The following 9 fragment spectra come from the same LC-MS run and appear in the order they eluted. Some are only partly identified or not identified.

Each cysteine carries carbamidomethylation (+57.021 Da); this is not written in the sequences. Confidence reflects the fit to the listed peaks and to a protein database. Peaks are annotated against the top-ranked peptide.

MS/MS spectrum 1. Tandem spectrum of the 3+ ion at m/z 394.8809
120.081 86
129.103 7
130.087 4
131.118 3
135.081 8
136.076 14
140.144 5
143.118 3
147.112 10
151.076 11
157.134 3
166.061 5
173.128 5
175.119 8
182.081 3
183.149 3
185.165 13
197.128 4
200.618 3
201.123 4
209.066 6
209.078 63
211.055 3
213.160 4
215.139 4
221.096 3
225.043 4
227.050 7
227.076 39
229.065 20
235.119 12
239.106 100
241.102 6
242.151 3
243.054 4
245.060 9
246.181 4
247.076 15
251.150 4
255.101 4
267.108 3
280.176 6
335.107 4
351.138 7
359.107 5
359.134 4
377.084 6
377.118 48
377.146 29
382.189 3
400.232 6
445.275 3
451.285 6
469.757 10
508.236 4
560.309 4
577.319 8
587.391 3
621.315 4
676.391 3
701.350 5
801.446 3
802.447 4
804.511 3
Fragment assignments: 147.112 -> y1 +K; 246.181 -> y2 +V; 445.275 -> y4 +AQ; 560.309 -> y5 +D; 801.446 -> y7 +LQ; 469.757 -> y8^2 +H; 382.189 -> b3 +FPH; 129.103 -> y1-H2O; 130.087 -> y1-NH3; 120.081 -> F immonium
Rank 1: FPHLQDAQVK
Assignment confidence: likely, 65%

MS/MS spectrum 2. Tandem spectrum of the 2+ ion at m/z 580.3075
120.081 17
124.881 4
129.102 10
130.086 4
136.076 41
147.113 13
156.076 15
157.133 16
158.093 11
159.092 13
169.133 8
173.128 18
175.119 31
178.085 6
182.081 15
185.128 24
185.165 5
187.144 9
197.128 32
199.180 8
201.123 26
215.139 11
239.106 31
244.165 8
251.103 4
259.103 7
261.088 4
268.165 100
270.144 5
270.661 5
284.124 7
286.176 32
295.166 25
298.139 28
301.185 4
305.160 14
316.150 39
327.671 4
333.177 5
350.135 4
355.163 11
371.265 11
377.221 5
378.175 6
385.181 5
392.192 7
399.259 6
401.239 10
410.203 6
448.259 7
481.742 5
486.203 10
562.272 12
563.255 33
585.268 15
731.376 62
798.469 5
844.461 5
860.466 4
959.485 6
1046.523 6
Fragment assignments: 147.113 -> y1 +K; 377.221 -> y3 +MV; 448.259 -> y4 +A; 731.376 -> y7 +PGE; 844.461 -> y8 +I; 959.485 -> y9 +D; 1046.523 -> y10 +S; 201.123 -> b2 +LS; 316.150 -> b3 +D; 129.102 -> y1-H2O; 130.086 -> y1-NH3; 298.139 -> b3-H2O; 173.128 -> a2; 268.165 -> internal IPG; 284.124 -> internal PGE; 355.163 -> internal PGEA; 486.203 -> internal PGEAM; 585.268 -> internal PGEAMV
Rank 1: LSDIPGEAMVK
Assignment confidence: near certain, 99%

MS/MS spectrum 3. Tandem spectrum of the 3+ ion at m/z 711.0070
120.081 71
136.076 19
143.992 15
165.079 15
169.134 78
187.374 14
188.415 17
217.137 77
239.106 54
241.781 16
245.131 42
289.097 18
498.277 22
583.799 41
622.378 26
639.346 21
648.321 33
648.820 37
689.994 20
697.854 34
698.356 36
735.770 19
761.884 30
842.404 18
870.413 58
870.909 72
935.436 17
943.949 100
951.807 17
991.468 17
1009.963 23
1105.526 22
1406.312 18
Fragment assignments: 622.378 -> y5; 583.799 -> y11^2; 648.321 -> y12^2 +E; 697.854 -> y13^2 +V; 761.884 -> y14^2 +Q; 870.413 -> y16^2 +GC; 943.949 -> y17^2 +F; 245.131 -> b2 +LM; 935.436 -> y17-NH3^2; 217.137 -> a2; 289.097 -> internal CQ; 120.081 -> F immonium; 648.820 -> y12^2+i; 698.356 -> y13^2+i; 870.909 -> y16^2+i
Rank 1: LMFGCQVEGDAAETPPRPR
Assignment confidence: very likely, 90%

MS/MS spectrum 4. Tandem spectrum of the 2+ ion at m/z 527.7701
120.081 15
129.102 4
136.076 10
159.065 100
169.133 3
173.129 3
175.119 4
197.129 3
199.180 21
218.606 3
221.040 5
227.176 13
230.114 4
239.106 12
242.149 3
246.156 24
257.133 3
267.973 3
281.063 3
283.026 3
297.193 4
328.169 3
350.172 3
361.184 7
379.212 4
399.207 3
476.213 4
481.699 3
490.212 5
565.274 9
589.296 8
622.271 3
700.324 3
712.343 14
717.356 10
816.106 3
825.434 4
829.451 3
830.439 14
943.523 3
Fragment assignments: 175.119 -> y1 +R; 379.212 -> y3 +GF; 565.274 -> y5 +GE; 712.343 -> y6 +F; 825.434 -> y7 +L; 230.114 -> b3 +AGT; 120.081 -> F immonium
Rank 1: AGTLFGEGFR
Assignment confidence: very likely, 85%

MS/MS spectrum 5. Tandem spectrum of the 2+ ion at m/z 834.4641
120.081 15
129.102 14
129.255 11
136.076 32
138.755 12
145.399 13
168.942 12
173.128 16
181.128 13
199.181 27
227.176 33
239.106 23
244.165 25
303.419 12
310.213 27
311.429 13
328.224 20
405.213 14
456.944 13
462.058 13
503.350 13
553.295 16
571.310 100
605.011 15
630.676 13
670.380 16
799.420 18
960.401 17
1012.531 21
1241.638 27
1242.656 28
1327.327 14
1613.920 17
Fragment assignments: 244.165 -> y2 +PK; 571.310 -> y5 +PET; 670.380 -> y6 +V; 799.420 -> y7 +E; 1012.531 -> y9 +NV; 1241.638 -> y11 +TQ; 227.176 -> b2 +LL; 328.224 -> b3 +T; 129.102 -> y1-H2O; 553.295 -> y5-H2O; 310.213 -> b3-H2O; 199.181 -> a2
Rank 1: LLTVTQNVEVPETPK
Assignment confidence: near certain, 99%

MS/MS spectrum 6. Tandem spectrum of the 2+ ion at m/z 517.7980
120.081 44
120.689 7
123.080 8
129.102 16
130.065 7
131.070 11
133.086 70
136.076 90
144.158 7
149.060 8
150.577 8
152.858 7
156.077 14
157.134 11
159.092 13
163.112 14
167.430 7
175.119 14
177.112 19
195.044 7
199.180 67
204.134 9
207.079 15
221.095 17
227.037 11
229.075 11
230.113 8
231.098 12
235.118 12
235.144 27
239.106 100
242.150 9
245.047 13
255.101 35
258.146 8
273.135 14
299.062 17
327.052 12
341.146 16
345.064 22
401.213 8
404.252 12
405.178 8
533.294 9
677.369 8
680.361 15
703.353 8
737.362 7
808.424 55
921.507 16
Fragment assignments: 204.134 -> y2 +GK; 404.252 -> y4 +SL; 533.294 -> y5 +E; 680.361 -> y6 +F; 808.424 -> y8 +GA; 921.507 -> y9 +L; 129.102 -> y1-H2O; 258.146 -> y5-H2O^2; 199.180 -> a2; 242.150 -> internal LGA; 405.178 -> internal GAFE; 120.081 -> F immonium
Rank 1: LLGAFESLGK
Assignment confidence: near certain, 99%

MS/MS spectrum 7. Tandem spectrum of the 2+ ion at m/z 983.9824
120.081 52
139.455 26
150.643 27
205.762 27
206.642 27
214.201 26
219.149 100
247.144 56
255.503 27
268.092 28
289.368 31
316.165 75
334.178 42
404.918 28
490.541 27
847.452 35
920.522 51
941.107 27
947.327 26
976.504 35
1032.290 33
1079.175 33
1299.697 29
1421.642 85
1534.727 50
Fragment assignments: 847.452 -> y8; 976.504 -> y9 +E; 1421.642 -> y13; 1534.727 -> y14 +L; 247.144 -> b2 +FV; 334.178 -> b3 +S; 316.165 -> b3-H2O; 219.149 -> a2; 120.081 -> F immonium
Rank 1: FVSVLSENDELSQDVASK
Assignment confidence: very likely, 90%

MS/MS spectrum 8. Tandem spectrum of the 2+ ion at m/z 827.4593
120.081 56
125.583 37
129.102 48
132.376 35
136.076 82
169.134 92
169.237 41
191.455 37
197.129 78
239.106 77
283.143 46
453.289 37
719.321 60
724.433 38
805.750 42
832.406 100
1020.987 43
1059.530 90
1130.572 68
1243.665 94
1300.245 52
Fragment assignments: 719.321 -> y6; 832.406 -> y7 +L; 1059.530 -> y9 +NI; 1130.572 -> y10 +A; 1243.665 -> y11 +L; 129.102 -> y1-H2O; 197.129 -> b2-H2O
Rank 1: LTPVLANILEADQEK
Assignment confidence: very likely, 90%

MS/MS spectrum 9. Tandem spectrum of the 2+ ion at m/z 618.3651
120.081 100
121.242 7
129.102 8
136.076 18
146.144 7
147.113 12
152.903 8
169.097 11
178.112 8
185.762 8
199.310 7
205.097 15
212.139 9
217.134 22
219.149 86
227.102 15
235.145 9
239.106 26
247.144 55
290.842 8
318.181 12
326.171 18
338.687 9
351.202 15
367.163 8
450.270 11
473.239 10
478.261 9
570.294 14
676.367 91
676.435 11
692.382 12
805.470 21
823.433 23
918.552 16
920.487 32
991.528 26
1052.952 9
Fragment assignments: 147.113 -> y1 +K; 692.382 -> y6; 805.470 -> y7 +L; 918.552 -> y8 +L; 205.097 -> b2 +FG; 318.181 -> b3 +I; 129.102 -> y1-H2O; 120.081 -> F immonium
Rank 1: FGILLTELTTK
Assignment confidence: very likely, 90%

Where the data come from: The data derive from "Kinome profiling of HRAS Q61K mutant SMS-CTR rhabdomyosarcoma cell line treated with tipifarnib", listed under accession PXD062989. The sample comes from Homo sapiens. Study of adaptive kinome responses to the farnesyltransferase inhibitor tipifarnib in an HRAS Q61K mutant fusion-negative rhabdomyosarcoma cell line. Cells were exposed to 100 nM tipifarnib for 24 or 48 hours, and active kinases were captured by multiplexed kinase inhibitor beads for LC-MS profiling. Sample conditions: strain: SMS-CTR; material: rhabdomyosarcoma cell line; genotype: HRAS Q61K mutant; extract: multiplexed kinase inhibitor bead enrichment. Protease for the digest: trypsin. Fragmentation by HCD; spectra measured on Q Exactive HF.